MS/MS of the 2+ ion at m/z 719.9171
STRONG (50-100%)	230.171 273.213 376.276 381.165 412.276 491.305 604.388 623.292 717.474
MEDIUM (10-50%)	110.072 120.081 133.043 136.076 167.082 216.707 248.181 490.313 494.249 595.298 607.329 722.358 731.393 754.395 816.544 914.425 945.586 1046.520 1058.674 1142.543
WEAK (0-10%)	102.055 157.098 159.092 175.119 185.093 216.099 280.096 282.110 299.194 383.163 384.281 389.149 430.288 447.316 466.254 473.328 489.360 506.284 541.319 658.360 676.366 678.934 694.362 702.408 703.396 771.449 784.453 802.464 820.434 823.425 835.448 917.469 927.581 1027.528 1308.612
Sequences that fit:
1. [TMT6plex]-C[Trioxidation]IEVLIDK[TMT6plex]	90%
Chemical formula: C57[13C]8H113N11[15N]2O20S
Cleavages seen: 7 of 7
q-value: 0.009
Measured neutral mass: 1437.820 Da
Residues whose order the peaks leave open: none
Marked peaks:
| m/z | ion |
|---|---|
| 102.055 | imm(E) |
| 230.171 | tag ion |
| 376.276 | y1 |
| 381.165 | b1 |
| 466.254 | a2 |
| 491.305 | y2 |
| 494.249 | b2 |
| 595.298 | a3 |
| 604.388 | y3 |
| 623.292 | b3 |
| 694.362 | a4 |
| 717.474 | y4 |
| 722.358 | b4 |
| 816.544 | y5 |
| 835.448 | b5 |
| 927.581 | y6-H2O |
| 945.586 | y6 |
| 1058.674 | y7 |

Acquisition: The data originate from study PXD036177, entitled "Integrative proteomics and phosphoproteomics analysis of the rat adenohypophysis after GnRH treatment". Material from Rattus norvegicus was analysed. Recorded for this sample: material: adenohypophysis; multiplexed conditions: negative control and GnRH (gonadorelin) treated. The enzyme used for digestion was trypsin. Instrument: Q Exactive HF (fragmentation by HCD).